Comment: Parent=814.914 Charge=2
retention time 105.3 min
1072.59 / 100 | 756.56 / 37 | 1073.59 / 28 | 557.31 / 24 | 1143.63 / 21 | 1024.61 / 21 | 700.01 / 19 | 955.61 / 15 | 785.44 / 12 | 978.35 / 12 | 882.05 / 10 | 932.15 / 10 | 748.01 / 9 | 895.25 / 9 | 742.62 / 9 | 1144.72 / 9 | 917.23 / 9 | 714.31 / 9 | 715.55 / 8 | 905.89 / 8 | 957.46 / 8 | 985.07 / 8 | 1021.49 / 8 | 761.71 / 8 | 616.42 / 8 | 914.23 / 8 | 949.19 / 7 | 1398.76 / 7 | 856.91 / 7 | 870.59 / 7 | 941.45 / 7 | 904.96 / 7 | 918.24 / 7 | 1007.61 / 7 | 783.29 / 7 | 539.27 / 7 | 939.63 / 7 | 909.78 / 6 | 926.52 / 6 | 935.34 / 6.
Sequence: DGAELAPEMVEKAGLV 90%
PTMs: none | Chemical formula: C70H117N17O25S | Calculated mass: 1627.8127 Da | Matched intensity: 53% | Backbone bonds with an ion: 6 of 15 | Order not fixed by the main ion series: D1-L5, P7-E8, M9-V10, E11-G14
Peak identities: {"b6-H2O": 539.27, "b6": 557.31, "y6": 616.42, "b14(2+)": 700.01, "b15(2+)": 756.56, "b8": 783.29, "y9-H2O": 957.46, "y10": 1072.59, "y10 M+1": 1073.59, "y11": 1143.63, "y11 M+1": 1144.72, "b14": 1398.76}

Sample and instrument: Sample origin: Schizosaccharomyces pombe OY26. Digestion: Asp-N. MS/MS on LTQ Orbitrap Elite, fragmentation by CID. Low-resolution MS/MS; allow 0.5 m/z on fragment masses.